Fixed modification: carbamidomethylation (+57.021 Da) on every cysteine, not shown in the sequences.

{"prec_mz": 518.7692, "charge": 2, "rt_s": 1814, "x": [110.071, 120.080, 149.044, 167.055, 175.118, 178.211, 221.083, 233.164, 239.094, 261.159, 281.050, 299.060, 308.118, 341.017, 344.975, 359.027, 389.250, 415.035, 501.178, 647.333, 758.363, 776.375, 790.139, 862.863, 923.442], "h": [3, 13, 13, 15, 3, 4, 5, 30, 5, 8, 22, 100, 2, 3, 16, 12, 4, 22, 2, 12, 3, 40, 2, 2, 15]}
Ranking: {"IFEEETLR": 0.99}
Mods: none | Molecular formula: C46H73N11O16 | Error: +0.2 ppm | Backbone bonds with an ion: 5 of 7 | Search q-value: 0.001 | Observed mass: 1035.524 Da
Labelled peaks: 776.375 [y6], 233.164 [a2], 923.442 [y7], 120.080 [imm F], 647.333 [y5], 261.159 [b2], 389.250 [y3], 175.118 [y1], 758.363 [y6-18]

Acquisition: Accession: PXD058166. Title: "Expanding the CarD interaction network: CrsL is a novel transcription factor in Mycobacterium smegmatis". The sample comes from Mycolicibacterium smegmatis. Conditions of this sample: material: cells; genotype: wild type (untagged); time: stationary phase (24 h); medium: Middlebrook 7H9 with 0.2% glycerol and 0.05% Tween 80; extract: anti-FLAG immunoprecipitation eluate. The protease here was trypsin. Instrument: Orbitrap Fusion Lumos; fragmentation: HCD.